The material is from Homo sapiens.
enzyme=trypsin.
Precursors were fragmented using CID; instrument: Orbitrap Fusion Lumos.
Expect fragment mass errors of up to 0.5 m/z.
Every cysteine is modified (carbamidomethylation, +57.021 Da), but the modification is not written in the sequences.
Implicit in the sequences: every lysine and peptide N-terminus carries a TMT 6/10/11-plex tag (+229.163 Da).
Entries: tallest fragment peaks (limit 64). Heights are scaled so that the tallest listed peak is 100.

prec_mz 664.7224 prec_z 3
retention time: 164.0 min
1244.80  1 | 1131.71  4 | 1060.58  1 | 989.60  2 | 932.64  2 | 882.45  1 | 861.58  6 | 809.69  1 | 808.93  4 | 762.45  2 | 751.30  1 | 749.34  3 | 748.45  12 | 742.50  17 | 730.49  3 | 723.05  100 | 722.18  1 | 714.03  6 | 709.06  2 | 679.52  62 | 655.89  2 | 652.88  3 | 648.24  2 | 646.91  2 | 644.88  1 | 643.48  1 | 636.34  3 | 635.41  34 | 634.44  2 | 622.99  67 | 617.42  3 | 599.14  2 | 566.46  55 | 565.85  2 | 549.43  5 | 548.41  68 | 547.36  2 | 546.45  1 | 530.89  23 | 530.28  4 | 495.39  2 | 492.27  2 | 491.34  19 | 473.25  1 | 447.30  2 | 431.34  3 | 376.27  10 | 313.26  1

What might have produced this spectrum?
VAYGAAVQAAILSGDK
Reliability: firm
Next best: n/a

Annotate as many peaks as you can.
ion	m/z
y1	376.27
y2	491.34
y3	548.41
y4	635.41
y5	748.45
b8	989.60
b8^2	495.39
b9^2	530.89
b11	1244.80
b11^2	622.99
b12^2	679.52
b13^2	723.05
b15^2	808.93
y3-H2O	530.28
y4-H2O	617.42
y5-H2O	730.49
b13-H2O^2	714.03
b14-H2O^2	742.50
y9^2 or b10^2	566.46
y2 isotope	492.27
y3 isotope	549.43
y4 isotope	636.34
y5 isotope	749.34

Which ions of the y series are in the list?
y1, y2, y3, y4 and y5.

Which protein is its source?
Heat shock cognate 71 kDa protein (HSPA8, P11142), residues 369 to 384.

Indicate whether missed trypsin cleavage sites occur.
No site was missed.